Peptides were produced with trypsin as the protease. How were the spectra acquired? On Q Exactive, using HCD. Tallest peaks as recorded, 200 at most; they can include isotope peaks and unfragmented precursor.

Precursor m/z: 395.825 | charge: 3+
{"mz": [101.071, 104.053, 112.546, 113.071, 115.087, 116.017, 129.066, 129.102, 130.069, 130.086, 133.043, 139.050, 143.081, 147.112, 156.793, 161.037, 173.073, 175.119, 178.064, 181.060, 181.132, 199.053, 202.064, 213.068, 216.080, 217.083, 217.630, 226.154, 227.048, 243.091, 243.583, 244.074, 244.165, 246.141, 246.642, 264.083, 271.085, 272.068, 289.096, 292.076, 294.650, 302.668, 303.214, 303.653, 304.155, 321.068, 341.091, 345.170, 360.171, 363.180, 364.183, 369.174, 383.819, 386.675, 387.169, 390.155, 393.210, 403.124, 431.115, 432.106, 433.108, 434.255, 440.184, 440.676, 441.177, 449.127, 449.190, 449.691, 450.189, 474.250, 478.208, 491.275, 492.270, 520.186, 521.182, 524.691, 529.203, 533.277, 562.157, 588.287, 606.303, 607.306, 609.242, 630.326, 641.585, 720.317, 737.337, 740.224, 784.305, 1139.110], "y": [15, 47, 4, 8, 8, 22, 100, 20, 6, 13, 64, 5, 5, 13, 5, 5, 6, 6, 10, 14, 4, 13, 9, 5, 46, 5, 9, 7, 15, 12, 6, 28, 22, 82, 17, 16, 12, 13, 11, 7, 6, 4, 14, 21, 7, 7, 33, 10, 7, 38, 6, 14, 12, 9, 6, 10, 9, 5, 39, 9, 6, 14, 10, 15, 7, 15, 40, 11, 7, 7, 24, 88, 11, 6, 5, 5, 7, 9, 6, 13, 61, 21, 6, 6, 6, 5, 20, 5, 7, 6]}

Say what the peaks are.
- 147.112: y1 +K
- 303.214: y2 +R
- 434.255: y3 +M
- 217.630: y3(2+)
- 491.275: y4 +G
- 246.141: y4(2+)
- 606.303: y5 +D
- 303.653: y5(2+)
- 737.337: y6 +M
- 369.174: y6(2+)
- 449.190: y7(2+) +C[Carbamidomethyl]
- 529.203: y8(2+) +C[Carbamidomethyl]
- 289.096: b2 +QC[Carbamidomethyl]
- 449.127: b3 +C[Carbamidomethyl]
- 520.186: b8(2+)
- 129.102: y1-H2O
- 130.086: y1-NH3
- 474.250: y4-NH3
- 588.287: y5-H2O
- 294.650: y5-H2O(2+)
- 720.317: y6-NH3
- 360.171: y6-H2O(2+)
- 440.184: y7-H2O(2+)
- 440.676: y7-NH3(2+)
- 271.085: b2-H2O
- 272.068: b2-NH3
- 431.115: b3-H2O
- 432.106: b3-NH3
- 562.157: b4-H2O
- 101.071: a1
- 390.155: prec-NH3(3+)
- 264.083: int. C[Carbamidomethyl]M-CO
- 292.076: int. C[Carbamidomethyl]M
- 321.068: int. C[Carbamidomethyl]C[Carbamidomethyl]
- 345.170: int. GMR
- 104.053: imm(M)
- 133.043: imm(C(cam))
- 246.642: y4(2+) iso1
- 304.155: y5(2+) iso1
- 441.177: y7-NH3(2+) iso1
- 449.691: y7(2+) iso1
- 450.189: y7(2+) iso2
- 607.306: y5 iso1

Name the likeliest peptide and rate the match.
QC[Carbamidomethyl]C[Carbamidomethyl]MDGMRK
Certainty: 99%
Other possibilities: none

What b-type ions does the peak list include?
b2, b3 and b8.

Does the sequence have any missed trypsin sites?
1: after R8.

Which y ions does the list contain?
y1, y2, y3, y4, y5, y6, y7 and y8.